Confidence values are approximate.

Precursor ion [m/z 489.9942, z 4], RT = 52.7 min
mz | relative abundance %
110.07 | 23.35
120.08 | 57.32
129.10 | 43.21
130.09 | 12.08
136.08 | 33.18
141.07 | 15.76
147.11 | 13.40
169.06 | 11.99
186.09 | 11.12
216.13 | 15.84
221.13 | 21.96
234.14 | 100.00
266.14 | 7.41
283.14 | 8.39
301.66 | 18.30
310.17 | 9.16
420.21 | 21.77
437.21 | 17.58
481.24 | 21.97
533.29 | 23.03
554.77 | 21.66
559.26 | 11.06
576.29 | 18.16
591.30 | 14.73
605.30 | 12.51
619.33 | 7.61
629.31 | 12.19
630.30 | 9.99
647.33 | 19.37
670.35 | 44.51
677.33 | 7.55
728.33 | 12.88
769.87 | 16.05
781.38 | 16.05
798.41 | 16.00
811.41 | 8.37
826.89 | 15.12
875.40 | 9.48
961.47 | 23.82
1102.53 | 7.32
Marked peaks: 147.11 y1 +K; 234.14 y2 +S; 420.21 y4 +AD; 533.29 y5 +L; 670.35 y6 +H; 798.41 y7 +Q; 961.47 y8 +Y; 481.24 y8++; 554.77 y9++ +F; 605.30 y10++ +T; 591.30 y15+++; 629.31 y16+++ +N; 186.09 b2 +AN; 576.29 b5 +SRF; 647.33 b6 +A; 129.10 y1-H2O; 130.09 y1-NH3; 216.13 y2-H2O; 781.38 y7-NH3; 169.06 b2-NH3; 559.26 b5-NH3; 630.30 b6-NH3; 619.33 a6; 437.21 internal-HLAD; 110.07 immonium H; 120.08 immonium F; 136.08 immonium Y
Best candidate: ANSRFATTFYQHLADSK
Match confidence: 99%
Could also be: -
Mods: none; Precursor mass error: -0.7 ppm; Matched intensity: 80%; Bond coverage: 13 of 16; Protein match: Antithrombin-III (SERPINC1, P01008); Location: 86-102; Taxon: Homo sapiens; Observed mass: 1955.948 Da

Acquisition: Species sampled: Homo sapiens. The sample: material: brain tumor tissue; clinical group: medulloblastoma; extract: HLA class II immunoprecipitation (Tü39 and L243). The experiment did not involve protease digestion of the sample. Run on Orbitrap Fusion Lumos, fragmented with HCD.